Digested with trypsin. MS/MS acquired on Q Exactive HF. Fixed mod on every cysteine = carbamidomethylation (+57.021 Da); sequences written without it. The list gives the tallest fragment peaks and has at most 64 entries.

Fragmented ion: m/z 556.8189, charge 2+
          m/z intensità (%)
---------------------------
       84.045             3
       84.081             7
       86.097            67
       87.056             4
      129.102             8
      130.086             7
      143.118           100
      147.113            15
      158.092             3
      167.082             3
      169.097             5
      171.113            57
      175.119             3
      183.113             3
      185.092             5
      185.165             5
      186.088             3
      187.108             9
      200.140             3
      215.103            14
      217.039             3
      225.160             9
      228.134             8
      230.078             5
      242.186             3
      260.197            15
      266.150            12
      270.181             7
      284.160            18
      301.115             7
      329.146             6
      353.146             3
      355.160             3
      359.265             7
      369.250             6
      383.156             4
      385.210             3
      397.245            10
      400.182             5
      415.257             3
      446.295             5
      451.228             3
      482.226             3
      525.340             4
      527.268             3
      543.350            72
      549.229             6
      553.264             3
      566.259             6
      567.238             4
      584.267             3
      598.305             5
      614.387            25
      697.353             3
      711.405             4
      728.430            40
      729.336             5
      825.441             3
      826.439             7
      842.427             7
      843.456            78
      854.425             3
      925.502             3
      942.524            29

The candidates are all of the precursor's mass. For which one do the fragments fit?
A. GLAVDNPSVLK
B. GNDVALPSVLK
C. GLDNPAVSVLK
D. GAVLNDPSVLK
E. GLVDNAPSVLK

The answer is E. Number of matched b and y ions: 7 for A, 5 for B, 7 for C, 6 for D and 12 for E.

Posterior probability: 99%
Explained peaks: 147.113 = y1 | 260.197 = y2 | 359.265 = y3 | 446.295 = y4 | 543.350 = y5 | 614.387 = y6 | 728.430 = y7 | 843.456 = y8 | 942.524 = y9 | 171.113 = b2 | 270.181 = b3 | 385.210 = b4 | 129.102 = y1-H2O | 130.086 = y1-NH3 | 525.340 = y5-H2O | 711.405 = y7-NH3 | 825.441 = y8-H2O | 925.502 = y9-NH3 | 482.226 = b5-NH3 | 553.264 = b6-NH3 | 143.118 = a2 | 242.186 = a3 | 158.092 = internal-NA-CO | 167.082 = internal-PS-H2O | 169.097 = internal-AP | 185.092 = internal-PS | 186.088 = internal-NA | 187.108 = internal-SV | 215.103 = internal-VD | 230.078 = internal-DN | 266.150 = internal-PSV-H2O | 284.160 = internal-PSV | 301.115 = internal-DNA | 329.146 = internal-VDN | 397.245 = internal-PSVL | 400.182 = internal-VDNA | 84.081 = imm(K-NH3) | 86.097 = imm(L/I) | 87.056 = imm(N)